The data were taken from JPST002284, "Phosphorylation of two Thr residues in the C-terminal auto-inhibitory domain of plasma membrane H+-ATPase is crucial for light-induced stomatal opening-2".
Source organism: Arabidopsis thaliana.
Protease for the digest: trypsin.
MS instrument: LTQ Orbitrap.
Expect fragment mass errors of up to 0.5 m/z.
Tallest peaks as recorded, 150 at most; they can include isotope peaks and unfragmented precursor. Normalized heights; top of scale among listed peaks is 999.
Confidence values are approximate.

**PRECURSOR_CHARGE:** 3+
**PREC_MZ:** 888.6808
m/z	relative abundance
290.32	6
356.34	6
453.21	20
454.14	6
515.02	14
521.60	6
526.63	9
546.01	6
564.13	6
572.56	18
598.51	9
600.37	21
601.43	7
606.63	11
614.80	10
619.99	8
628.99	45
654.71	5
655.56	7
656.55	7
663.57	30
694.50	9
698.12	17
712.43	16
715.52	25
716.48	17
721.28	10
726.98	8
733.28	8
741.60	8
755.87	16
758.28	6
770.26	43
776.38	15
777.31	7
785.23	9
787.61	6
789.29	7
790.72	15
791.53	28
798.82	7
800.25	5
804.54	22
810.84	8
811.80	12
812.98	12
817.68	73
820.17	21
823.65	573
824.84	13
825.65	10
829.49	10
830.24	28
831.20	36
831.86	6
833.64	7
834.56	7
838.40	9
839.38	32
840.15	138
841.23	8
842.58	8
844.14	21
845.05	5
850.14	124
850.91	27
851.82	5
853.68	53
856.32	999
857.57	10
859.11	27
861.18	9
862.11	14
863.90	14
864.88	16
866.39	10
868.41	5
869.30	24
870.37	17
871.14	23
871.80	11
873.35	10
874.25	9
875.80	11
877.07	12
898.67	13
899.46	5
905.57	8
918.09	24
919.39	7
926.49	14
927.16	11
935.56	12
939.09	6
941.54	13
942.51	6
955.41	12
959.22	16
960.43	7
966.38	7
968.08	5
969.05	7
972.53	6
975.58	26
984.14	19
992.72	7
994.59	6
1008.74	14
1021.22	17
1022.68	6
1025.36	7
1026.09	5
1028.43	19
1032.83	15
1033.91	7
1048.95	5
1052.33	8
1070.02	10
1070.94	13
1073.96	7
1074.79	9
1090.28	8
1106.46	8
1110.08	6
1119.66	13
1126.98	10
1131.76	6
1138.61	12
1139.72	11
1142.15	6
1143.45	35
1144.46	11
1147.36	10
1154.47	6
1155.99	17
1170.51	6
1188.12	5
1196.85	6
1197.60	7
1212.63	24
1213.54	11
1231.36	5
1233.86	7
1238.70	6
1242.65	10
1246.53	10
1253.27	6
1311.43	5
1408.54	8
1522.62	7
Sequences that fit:
* KKGIVEDEEDLS[Phospho]S[Phospho]DEDDFYDR: 0.99
Mods: phosphorylation on S12 and phosphorylation on S13 | Chemical formula: C105H160N26O51P2 | Calculated monoisotopic mass: 2663.0201 Da | Error: +0.2 ppm | Matched intensity: 39% | Cleavages seen: 6 of 20 | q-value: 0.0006 | Stretches of unproven order: K1-D7, E8-L11, S12-E15, Y19-R21
Labelled peaks: 453.21 (y(3)); 454.14 (y(3) isotope); 600.37 (y(4)); 601.43 (y(4) isotope); 628.99 (b(11)(2+)); 663.57 (b(12)-H3PO4(2+)); 770.26 (b(7)); 804.54 (b(14)-H3PO4(2+)); 830.24 (y(6)); 840.15 (y(20)-H2O(3+)); 856.32 (precursor-H3PO4(3+)); 869.30 (b(15)-H3PO4(2+)); 918.09 (b(15)(2+)); 975.58 (b(16)(2+))